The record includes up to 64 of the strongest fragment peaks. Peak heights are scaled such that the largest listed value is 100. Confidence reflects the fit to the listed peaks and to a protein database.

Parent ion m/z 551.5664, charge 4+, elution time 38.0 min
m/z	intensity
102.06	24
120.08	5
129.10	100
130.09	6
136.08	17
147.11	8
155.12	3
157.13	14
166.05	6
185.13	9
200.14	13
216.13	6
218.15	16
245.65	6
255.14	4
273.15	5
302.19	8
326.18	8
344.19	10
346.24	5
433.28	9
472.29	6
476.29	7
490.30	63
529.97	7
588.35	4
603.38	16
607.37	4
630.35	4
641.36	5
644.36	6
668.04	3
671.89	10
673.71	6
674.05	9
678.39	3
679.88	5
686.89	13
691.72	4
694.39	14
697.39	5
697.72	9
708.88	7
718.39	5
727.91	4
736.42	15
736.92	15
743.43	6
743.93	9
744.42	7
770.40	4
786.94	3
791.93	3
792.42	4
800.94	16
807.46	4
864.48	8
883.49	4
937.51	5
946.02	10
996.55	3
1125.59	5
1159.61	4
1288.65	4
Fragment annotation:
102.06 imm(E)
129.10 y1-18
130.09 y1-17
136.08 imm(Y)
147.11 y1
157.13 a2
185.13 b2
200.14 y2-18
216.13 internal SK
218.15 y2
245.65 y5^2
255.14 internal GSK-18
273.15 internal GSK
302.19 y6^2
344.19 internal GSKA
346.24 y3
433.28 y4
472.29 y5-18
476.29 b4
490.30 y5
603.38 y6
607.37 b10^2
630.35 y11^2
671.89 b11^2
673.71 y17^3
674.05 y17^3 M+1
686.89 y12^2
697.39 y18^3
697.72 y18^3 M+1
718.39 b6
727.91 b12-17^2
736.42 b12^2
736.92 b12^2 M+1
743.43 y13^2
743.93 y13^2 M+1
791.93 b13-18^2
792.42 b13-17^2
800.94 b13^2
807.46 y14^2
864.48 y15^2
937.51 y16-17^2
946.02 y16^2
Putative peptide: LAKYNQLLRIEEELGSKAK, 0.99
Precursor error: -0.3 ppm
Matched intensity: 82%
From protein: Alpha-enolase (ENO1, P06733)
Organism: Homo sapiens
Precursor neutral mass: 2202.236 Da

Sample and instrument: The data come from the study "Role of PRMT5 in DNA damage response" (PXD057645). Sample: Homo sapiens. Recorded for this sample: treatment: untreated. Peptides were generated by digestion with trypsin. Setup: Orbitrap Exploris 240, HCD.